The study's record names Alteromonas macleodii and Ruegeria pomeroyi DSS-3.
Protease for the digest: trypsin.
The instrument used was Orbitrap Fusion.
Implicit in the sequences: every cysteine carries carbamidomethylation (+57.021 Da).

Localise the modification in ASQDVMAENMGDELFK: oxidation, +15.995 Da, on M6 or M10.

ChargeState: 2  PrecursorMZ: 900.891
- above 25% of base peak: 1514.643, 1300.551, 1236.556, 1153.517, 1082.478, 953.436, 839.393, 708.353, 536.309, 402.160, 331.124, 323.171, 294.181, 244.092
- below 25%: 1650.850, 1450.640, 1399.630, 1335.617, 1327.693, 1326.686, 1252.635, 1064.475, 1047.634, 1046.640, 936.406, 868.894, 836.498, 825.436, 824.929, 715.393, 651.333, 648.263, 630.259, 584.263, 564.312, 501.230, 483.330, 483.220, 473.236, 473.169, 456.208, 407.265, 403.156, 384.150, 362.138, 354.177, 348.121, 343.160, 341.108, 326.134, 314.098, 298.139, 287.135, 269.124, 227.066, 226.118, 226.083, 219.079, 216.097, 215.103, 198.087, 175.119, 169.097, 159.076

The modification resides on M6; written in full, ASQDVM(ox)AENMGDELFK. A fit to y8 at 953.436, y9 at 1082.478 and y10 at 1153.517 is obtained with M6 and not with M10.

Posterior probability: 0.99
Interpreted peaks: b2 (159.076); internal SQ-H2O (198.087); internal DV (215.103); internal SQ (216.097); internal M(ox)A (219.079); internal QD (244.092); b3-H2O (269.124); b3 (287.135); y2 (294.181); internal SQD (331.124); internal QDV (343.160); internal M(ox)AE (348.121); internal DVM(ox) (362.138); b4-H2O (384.150); b4 (402.160); y3 (407.265); a5 (473.236); b5-H2O (483.220); b5 (501.230); y4 (536.309); b6-CH4SO (584.263); b6-H2O (630.259); b6 (648.263); y5 (651.333); y6 (708.353); y7 (839.393); prec-CH4SO++ (868.894); y8-NH3 (936.406); y8 (953.436); y9-H2O (1064.475); y9 (1082.478); y10 (1153.517); y11-CH4SO (1236.556); y11 (1300.551); y12-CH4SO (1335.617); y12 (1399.630); y13-CH4SO (1450.640); y13 (1514.643)